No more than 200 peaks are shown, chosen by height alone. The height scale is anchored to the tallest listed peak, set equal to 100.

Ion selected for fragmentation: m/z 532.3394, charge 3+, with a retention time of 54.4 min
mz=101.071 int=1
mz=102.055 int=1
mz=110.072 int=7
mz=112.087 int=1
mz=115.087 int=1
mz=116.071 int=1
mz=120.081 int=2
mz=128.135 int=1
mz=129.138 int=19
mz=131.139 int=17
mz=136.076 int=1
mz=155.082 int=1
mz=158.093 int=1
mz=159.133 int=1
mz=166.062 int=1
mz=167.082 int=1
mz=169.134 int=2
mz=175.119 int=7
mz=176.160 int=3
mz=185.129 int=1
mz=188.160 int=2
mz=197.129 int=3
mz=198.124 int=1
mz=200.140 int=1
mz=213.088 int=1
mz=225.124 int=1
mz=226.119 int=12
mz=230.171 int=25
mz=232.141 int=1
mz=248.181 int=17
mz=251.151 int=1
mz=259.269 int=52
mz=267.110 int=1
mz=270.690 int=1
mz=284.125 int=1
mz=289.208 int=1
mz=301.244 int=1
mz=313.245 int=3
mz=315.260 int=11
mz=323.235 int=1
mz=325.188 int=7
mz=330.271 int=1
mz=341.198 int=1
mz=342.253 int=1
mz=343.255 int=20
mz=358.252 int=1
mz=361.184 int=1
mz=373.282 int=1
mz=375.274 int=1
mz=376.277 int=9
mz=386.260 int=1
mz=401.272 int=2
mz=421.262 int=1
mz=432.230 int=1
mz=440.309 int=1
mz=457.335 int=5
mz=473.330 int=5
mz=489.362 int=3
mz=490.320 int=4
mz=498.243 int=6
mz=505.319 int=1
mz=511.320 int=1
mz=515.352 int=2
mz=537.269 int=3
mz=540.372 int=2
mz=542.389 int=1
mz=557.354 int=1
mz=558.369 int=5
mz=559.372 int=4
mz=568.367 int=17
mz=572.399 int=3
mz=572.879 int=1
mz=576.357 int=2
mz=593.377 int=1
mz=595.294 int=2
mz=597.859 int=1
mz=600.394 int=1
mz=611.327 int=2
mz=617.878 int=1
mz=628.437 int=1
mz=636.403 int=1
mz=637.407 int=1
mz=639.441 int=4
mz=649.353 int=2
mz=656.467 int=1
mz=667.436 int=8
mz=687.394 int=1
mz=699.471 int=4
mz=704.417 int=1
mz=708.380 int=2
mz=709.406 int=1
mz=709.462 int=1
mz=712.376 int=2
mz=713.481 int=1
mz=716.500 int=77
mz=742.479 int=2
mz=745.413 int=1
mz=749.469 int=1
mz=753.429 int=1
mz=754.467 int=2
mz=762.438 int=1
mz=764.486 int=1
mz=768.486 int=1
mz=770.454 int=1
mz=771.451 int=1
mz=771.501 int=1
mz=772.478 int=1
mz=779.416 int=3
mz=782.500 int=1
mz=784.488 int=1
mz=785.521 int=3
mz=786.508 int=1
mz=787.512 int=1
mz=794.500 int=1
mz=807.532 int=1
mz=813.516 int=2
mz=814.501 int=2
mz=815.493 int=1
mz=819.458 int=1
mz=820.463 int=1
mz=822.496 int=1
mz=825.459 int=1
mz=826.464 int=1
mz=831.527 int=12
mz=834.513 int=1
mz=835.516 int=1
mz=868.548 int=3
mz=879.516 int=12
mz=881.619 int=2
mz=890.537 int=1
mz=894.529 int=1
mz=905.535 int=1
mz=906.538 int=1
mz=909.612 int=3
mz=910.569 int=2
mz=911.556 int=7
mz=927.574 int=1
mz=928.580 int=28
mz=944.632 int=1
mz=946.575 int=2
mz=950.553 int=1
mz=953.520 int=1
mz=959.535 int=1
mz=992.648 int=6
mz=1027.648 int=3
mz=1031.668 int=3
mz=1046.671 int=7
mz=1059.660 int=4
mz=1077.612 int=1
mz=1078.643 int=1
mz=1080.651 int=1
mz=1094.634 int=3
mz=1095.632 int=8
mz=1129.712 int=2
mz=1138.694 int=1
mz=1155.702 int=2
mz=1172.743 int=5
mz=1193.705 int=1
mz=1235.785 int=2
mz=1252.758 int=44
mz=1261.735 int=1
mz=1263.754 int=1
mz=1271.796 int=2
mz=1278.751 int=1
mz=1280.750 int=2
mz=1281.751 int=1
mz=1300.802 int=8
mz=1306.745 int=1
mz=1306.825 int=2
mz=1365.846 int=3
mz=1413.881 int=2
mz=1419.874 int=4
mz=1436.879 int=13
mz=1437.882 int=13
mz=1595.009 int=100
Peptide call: [+229.1629]-LPQVPDALK[+229.1629]R
Estimated probability: 0.99
Modifications: a TMT 6/10/11-plex tag on the N-terminus and a TMT 6/10/11-plex tag on K9; Monoisotopic mass: 1593.9972 Da; Intensity explained: 58%; Backbone bonds with an ion: 8 of 9
Peaks accounted for: 175.119 = y1 +R, 323.235 = y3^2 +LK[+229.1629], 716.500 = y4 +A, 831.527 = y5 +D, 928.580 = y6 +P, 1027.648 = y7 +V, 1155.702 = y8 +Q, 1252.758 = y9 +P, 343.255 = b1 +[+229.1629]-L, 440.309 = b2 +P, 568.367 = b3 +Q, 667.436 = b4 +V, 764.486 = b5 +P, 879.516 = b6 +D, 950.553 = b7 +A, 158.093 = y1-NH3, 515.352 = y2-NH3, 628.437 = y3-NH3, 699.471 = y4-NH3, 813.516 = y5-H2O, 814.501 = y5-NH3, 910.569 = y6-H2O, 911.556 = y6-NH3, 505.319 = y7-H2O^2, 617.878 = y9-H2O^2, 315.260 = a1, 540.372 = a3, 639.441 = a4, 1595.009 = precursor, 284.125 = internal PDA, 325.188 = internal PQV, 537.269 = internal PQVPD, 542.389 = internal ALK[+229.1629], 754.467 = internal PDALK[+229.1629], 101.071 = immonium Q, 112.087 = immonium R-NH3, 230.171 = intact tag, 128.135 = reporter, 129.138 = reporter, 131.139 = reporter

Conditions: Biological source: Bacillus subtilis PY79. The protein sample was treated with trypsin for digestion. The data come from Orbitrap Fusion.